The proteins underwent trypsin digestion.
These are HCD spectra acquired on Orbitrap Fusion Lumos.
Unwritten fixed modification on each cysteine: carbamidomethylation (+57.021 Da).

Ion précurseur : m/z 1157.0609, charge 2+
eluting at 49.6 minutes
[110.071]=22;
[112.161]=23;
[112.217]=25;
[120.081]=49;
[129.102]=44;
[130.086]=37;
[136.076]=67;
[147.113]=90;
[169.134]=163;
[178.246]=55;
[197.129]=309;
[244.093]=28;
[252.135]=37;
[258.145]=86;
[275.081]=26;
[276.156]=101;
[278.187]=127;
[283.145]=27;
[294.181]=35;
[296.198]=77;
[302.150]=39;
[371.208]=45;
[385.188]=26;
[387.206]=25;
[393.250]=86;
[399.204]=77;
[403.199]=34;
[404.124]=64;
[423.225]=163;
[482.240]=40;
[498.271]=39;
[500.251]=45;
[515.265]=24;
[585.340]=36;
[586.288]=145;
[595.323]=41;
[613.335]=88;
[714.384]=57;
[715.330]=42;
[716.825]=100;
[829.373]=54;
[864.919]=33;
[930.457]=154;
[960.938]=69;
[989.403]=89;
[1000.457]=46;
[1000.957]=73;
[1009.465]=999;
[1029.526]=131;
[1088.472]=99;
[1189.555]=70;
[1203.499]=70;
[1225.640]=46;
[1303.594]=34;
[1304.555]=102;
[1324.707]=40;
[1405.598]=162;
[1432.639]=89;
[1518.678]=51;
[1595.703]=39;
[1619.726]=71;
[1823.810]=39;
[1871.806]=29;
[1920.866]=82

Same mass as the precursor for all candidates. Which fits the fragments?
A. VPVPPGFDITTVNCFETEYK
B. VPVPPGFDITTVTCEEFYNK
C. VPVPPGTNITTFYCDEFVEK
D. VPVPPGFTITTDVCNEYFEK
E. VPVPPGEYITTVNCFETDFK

D, which is VPVPPGFTITTDVCNEYFEK.

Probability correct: 99%
Peak identities: 1009.465 = y17 2+, 197.129 = b2, 169.134 = a2, 423.225 = y3, 1405.598 = y11, 586.288 = y4, 278.187 = b3-H2O, 1304.555 = y10, 276.156 = y2, 1088.472 = y8, 147.113 = y1, 989.403 = y7, 613.335 = PPGFTI internal, 393.250 = b4, 258.145 = y2-H2O, 1920.866 = y16, 296.198 = b3, 399.204 = PPGF internal, 1000.957 = y17-NH3 2+, 1619.726 = y13, 1203.499 = y9, 960.938 = y16 2+, 136.076 = imm(Y), 404.124 = CNE internal, 829.373 = y6, 1518.678 = y12, 120.081 = imm(F), 1225.640 = b12, 1000.457 = y17-H2O 2+, 500.251 = PPGFT internal, 129.102 = y1-H2O, 715.330 = y5, 595.323 = PVPPGF internal, 1324.707 = b13, 1823.810 = y15, 302.150 = PGF internal, 130.086 = y1-NH3, 252.135 = PPG internal, 294.181 = PVP internal, 403.199 = PGFT internal, 244.093 = NE internal, 275.081 = CN internal